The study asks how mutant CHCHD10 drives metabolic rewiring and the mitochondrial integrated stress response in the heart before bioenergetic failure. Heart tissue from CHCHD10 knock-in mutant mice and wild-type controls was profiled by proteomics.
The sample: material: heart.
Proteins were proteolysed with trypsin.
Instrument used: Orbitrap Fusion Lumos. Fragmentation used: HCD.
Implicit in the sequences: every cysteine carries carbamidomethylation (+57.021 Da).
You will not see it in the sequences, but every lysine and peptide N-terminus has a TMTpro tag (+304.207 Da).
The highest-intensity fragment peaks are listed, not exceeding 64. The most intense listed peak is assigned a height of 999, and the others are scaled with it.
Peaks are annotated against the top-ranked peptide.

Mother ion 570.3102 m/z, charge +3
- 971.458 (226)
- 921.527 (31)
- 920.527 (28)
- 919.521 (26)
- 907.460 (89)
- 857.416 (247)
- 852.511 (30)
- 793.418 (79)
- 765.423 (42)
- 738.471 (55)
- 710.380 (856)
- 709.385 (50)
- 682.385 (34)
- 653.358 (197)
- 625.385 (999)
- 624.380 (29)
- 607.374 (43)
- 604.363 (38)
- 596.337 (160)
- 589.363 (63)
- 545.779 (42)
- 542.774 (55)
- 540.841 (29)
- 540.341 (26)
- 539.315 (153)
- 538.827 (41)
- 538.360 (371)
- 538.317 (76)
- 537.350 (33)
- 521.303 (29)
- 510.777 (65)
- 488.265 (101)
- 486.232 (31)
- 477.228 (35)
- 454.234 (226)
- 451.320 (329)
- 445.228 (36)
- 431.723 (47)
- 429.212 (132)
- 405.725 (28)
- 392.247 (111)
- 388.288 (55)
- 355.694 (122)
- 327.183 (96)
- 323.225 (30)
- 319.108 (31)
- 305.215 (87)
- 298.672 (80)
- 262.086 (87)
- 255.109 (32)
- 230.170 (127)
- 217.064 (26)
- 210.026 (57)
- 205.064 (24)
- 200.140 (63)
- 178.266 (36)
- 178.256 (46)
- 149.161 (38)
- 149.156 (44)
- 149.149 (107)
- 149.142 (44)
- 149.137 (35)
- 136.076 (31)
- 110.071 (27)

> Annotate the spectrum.
205.064: internal GM(ox), 262.086: internal M(ox)N, 305.215: intact tag, 319.108: internal GM(ox)N, 392.247: b1+, 451.320: y1+, 521.303: b2-H2O+, 539.315: b2+, 596.337: b3+, 607.374: y3-H2O+, 625.385: y3+, 653.358: b4+, 682.385: a5+, 710.380: b5+, 738.471: y4+, 793.418: b6-CH4SO+, 852.511: y5+, 857.416: b6+, 907.460: b7-CH4SO+, 971.458: b7+

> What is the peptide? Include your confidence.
{"SFGGGM(ox)NLSSK": "very high, 99%"}

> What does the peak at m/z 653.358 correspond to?
The peak at m/z 653.358 is assigned to b4+, which represents the first 4 residues (SFGG), charge 1+.

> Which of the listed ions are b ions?
b1, b2, b3, b4, b5, b6 and b7.